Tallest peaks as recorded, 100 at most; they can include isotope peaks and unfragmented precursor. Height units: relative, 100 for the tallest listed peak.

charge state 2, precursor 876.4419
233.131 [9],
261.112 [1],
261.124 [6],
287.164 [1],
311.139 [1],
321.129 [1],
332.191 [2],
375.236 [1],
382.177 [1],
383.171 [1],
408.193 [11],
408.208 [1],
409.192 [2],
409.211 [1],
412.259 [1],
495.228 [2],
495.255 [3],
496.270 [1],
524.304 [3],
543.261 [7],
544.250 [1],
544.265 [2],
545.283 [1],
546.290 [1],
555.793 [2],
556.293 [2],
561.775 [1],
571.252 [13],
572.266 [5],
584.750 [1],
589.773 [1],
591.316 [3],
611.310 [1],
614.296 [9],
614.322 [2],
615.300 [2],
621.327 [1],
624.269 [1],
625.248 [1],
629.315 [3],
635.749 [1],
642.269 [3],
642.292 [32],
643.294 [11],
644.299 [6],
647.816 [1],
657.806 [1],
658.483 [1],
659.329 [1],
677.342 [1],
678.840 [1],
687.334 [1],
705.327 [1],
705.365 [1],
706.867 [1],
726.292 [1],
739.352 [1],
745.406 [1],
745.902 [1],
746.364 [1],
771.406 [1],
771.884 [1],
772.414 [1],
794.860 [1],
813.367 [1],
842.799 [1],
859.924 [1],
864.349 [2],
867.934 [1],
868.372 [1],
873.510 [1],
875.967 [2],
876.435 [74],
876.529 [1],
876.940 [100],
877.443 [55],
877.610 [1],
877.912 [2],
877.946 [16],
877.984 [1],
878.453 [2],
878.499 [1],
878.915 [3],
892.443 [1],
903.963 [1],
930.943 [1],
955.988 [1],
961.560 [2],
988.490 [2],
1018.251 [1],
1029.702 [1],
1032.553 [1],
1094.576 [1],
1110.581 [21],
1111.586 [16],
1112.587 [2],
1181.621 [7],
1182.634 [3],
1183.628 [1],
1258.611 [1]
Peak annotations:
233.131,a2
261.124,b2
311.139,internal-YF
332.191,y3
382.177,internal-FYA
408.193,b3
409.192,b3 iso1
495.255,y4
543.261,a4
544.265,a4 iso1
555.793,y9(2+)
556.293,y9(2+) iso1
571.252,b4
591.316,y10(2+)
614.296,a5
615.300,a5 iso1
642.292,b5
643.294,b5 iso1
644.299,b5 iso2
739.352,b6
771.406,y6
772.414,y6 iso1
867.934,prec-17(2+)
868.372,b7
876.435,prec(2+)
876.940,prec(2+) iso1
877.443,prec(2+) iso2
877.946,prec(2+) iso3
1094.576,b9
1110.581,y9
1111.586,y9 iso1
1112.587,y9 iso2
1181.621,y10
1182.634,y10 iso1
1183.628,y10 iso2
Top candidate: PYFYAPELLYYANK (99%)
Calculated monoisotopic mass: 1750.8607 Da
Bonds covered: 10 of 13
Source protein: Albumin (ALB, P02769)
Protein positions: 170-183
Organism: Bos taurus
Order not shown by the fragments: P1-Y2, A12-K14

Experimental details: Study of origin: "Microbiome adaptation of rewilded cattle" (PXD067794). Biological source: Bos taurus. Conditions of this sample: material: feces; setting: rewilded free-ranging herd, forest and coastal foraging; extract: microbial cell protein, in-gel tryptic digest. Enzymatic digestion was performed using trypsin. MS/MS acquired on timsTOF Pro.